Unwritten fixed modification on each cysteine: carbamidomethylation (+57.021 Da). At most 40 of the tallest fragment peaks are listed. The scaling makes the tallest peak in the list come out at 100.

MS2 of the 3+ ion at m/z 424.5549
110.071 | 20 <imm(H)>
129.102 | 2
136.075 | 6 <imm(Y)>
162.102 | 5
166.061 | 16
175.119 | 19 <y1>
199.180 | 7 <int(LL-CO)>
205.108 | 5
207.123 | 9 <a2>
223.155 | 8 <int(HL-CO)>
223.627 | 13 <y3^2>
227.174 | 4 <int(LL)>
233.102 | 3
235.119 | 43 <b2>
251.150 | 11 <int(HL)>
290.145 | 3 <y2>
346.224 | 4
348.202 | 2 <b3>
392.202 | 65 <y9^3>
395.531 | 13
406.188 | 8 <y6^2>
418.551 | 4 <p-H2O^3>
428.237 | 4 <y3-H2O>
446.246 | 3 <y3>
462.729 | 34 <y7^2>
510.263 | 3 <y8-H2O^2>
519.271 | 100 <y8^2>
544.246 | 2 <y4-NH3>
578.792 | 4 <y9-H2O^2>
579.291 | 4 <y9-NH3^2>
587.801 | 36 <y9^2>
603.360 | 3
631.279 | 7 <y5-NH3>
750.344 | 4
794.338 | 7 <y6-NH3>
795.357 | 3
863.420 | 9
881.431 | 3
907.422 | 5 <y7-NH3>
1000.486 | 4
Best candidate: PHLLYSDRDR
Conf.: 99%
Modified residues: none | Elemental formula: C55H86N18O17 | Mass error: +0.8 ppm | Protein: Putative RNA-binding protein 15B (RBM15B, Q8NDT2) | Taxon: Homo sapiens | Order taken from the database: Y5-D7

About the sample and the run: Taxonomy: Homo sapiens. Fragmentation was done with HCD.